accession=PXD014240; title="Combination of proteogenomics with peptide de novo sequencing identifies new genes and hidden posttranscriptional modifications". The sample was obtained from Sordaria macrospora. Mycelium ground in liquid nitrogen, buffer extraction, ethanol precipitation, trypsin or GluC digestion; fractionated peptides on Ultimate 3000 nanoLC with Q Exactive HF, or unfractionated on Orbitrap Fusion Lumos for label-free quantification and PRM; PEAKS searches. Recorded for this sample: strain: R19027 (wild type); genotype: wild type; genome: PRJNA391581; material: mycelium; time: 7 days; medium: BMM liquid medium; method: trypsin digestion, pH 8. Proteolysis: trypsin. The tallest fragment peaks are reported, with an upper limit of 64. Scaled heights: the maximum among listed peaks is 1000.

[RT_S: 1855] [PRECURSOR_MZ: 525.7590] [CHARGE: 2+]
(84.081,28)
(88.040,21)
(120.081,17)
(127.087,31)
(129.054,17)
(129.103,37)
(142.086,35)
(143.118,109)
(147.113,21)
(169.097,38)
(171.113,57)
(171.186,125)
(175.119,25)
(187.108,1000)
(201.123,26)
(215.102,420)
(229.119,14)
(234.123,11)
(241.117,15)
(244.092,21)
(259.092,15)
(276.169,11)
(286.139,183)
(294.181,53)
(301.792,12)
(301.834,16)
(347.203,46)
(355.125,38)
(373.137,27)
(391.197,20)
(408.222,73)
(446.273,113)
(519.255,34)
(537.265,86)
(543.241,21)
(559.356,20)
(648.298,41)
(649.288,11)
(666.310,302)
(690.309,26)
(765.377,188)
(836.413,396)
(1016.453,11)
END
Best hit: DVAVEENFK
P(correct): 99%
Other candidates: n/a
Monoisotopic mass: 1049.5029 Da
Precursor error: +0.5 ppm
Intensity explained: 85%
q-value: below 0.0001
Precursor neutral mass: 1049.503 Da
Order not shown by the fragments: D1-V2
Labelled peaks: 147.113 -> y_1 | 294.181 -> y_2 | 408.222 -> y_3 | 537.265 -> y_4 | 666.310 -> y_5 | 765.377 -> y_6 | 836.413 -> y_7 | 215.102 -> b_2 | 286.139 -> b_3 | 129.103 -> y_1-H2O | 276.169 -> y_2-H2O | 391.197 -> y_3-NH3 | 519.255 -> y_4-H2O | 648.298 -> y_5-H2O | 649.288 -> y_5-NH3 | 88.040 -> a_1 | 187.108 -> a_2 | 143.118 -> int(VA-CO) | 171.113 -> int(VA) | 201.123 -> int(VE-CO) | 229.119 -> int(VE) | 244.092 -> int(EN) | 259.092 -> int(EE) | 355.125 -> int(EEN-H2O) | 373.137 -> int(EEN) | 84.081 -> immonium K-NH3 | 120.081 -> immonium F
Probable second peptide in the scan: DTIKEAGADDIVTAR [z=3] - 175.119 -> y_1 | 347.203 -> y_3 | 446.273 -> y_4 | 559.356 -> y_5 | 1016.453 -> b_10